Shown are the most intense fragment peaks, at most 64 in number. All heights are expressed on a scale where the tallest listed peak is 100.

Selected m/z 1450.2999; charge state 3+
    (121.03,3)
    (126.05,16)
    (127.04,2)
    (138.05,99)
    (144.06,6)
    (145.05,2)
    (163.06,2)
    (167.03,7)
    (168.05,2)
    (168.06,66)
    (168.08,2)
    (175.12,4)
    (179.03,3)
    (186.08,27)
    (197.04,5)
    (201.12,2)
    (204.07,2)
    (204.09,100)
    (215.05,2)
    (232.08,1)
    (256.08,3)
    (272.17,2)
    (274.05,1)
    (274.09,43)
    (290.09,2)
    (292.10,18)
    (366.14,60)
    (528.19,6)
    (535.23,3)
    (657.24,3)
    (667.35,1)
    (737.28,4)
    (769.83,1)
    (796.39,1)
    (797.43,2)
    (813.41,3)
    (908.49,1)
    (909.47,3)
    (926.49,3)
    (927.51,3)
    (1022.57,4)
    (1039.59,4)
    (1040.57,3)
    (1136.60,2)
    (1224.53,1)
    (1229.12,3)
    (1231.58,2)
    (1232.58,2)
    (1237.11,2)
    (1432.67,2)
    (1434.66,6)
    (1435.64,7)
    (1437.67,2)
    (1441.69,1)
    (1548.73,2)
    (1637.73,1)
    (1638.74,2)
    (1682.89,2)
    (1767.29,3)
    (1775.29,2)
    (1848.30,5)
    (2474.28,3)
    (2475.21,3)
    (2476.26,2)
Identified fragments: -
Best candidate: unassigned

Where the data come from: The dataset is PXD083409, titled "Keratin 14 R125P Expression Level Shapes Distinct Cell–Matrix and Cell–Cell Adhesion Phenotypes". The sample comes from Homo sapiens. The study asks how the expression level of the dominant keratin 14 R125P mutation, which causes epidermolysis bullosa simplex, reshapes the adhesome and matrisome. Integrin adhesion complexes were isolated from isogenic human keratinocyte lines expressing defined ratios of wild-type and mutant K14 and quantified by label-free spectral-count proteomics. Peptides were produced with trypsin as the protease. MS instrument: Q Exactive HF.